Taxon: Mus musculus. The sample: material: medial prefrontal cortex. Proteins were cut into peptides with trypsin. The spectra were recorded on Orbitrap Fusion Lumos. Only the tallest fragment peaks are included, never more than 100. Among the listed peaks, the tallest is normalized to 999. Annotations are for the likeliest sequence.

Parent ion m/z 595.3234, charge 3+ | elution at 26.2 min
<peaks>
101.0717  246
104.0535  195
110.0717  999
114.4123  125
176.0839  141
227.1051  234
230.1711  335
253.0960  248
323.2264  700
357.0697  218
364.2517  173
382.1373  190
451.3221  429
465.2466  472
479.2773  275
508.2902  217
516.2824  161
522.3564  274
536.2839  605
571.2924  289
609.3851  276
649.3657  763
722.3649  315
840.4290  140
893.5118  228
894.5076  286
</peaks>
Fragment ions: 451.32 is y1, 522.36 is y2, 609.39 is y3, 465.25 is b1, 536.28 is b2, 649.37 is b3, 508.29 is a2
Interpretation: (tmtpro)-C(cam)AIPEGNESAK(tmtpro)
ID confidence: secure
Other candidates: n/a
Mods: a TMTpro tag on the N-terminus, carbamidomethylation on C1 and a TMTpro tag on K11
Elemental formula: C63[13C]14H128N16[15N]4O25S
Monoisotopic mass: 1782.9431 Da
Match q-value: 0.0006
Species: Mus musculus